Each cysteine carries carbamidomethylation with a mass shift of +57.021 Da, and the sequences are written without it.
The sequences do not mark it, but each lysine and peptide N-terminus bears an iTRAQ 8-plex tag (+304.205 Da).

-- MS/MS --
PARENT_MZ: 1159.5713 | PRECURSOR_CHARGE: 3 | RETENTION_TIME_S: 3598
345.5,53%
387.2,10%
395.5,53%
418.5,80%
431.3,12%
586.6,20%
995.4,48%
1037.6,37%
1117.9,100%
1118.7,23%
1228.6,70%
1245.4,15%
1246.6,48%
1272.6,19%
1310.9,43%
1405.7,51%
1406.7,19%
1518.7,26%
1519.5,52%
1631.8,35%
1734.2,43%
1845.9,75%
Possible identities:
#1 LSDCSLGDSASTSFLLLCQCLEELQGIR [highly likely]
Modifications: only the fixed ones | Elemental formula: C139[13C]7H242N39[15N]O51S3 | Calculated monoisotopic mass: 3475.6940 Da | Precursor mass error: -0.6 ppm | Matched intensity: 69% | Cleavages seen: 10 of 27 | Precursor neutral mass: 3475.692 Da | Residues whose order the peaks leave open: S2-G7, D8-A10, S11-L15, C20-E23, L24-Q25, G26-R28
Labelled peaks:
m/z 1117.9: y9+
m/z 418.5: b1+
m/z 1845.9: b15+
m/z 1228.6: y10-NH3+
m/z 345.5: y3+
m/z 1405.7: y11+
m/z 1310.9: b10+
m/z 1037.6: b7+
m/z 1631.8: y13+
m/z 1518.7: y12+
m/z 1118.7: y9+ iso1
m/z 586.6: y5+
m/z 1406.7: y11+ iso1
m/z 1245.4: y10+

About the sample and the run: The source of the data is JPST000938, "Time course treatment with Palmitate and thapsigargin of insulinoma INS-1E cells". The material is from Rattus rattus. Conditions of this sample: material: INS-1E insulinoma cells; strain: INS-1E. Proteins were cut into peptides with trypsin. Mass spectrometer LTQ Orbitrap Velos, fragmentation CID. Fragment m/z values are accurate only to about 0.5.